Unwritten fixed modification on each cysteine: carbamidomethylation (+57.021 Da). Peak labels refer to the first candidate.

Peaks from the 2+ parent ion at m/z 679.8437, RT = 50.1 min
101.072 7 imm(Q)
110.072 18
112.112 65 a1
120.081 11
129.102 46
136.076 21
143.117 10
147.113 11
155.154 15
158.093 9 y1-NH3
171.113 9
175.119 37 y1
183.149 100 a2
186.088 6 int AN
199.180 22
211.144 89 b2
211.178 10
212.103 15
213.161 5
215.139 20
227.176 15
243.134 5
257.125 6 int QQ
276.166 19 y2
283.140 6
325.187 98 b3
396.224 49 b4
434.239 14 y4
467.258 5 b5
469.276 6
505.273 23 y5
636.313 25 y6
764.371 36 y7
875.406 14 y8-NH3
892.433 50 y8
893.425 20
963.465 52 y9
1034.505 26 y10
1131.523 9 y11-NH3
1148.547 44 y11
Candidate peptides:
1. (+26)-IANAAQQMASATR, probable, 85%
2. something unlisted, outside chance, 15%
Precursor error: -3.2 ppm
Share of listed intensity explained: 75%
Cleavages seen: 10 of 12
Neutral mass: 1357.673 Da
Residues the ladder does not order: I1-A2, S10-A11

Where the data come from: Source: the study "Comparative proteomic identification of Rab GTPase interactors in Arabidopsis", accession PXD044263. Sample organism: Arabidopsis thaliana. Sample details: strain: Col-0; material: roots; treatment: naphthyl acetic acid; dose: 5 µM; time: 3 days after treatment (17 days growth); medium: 0.3x Murashige and Skoog, 1% sucrose, liquid; extract: anti-GFP co-immunoprecipitation of crosslinked microsomes. Protein cleavage by trypsin. Acquisition was done on Q Exactive.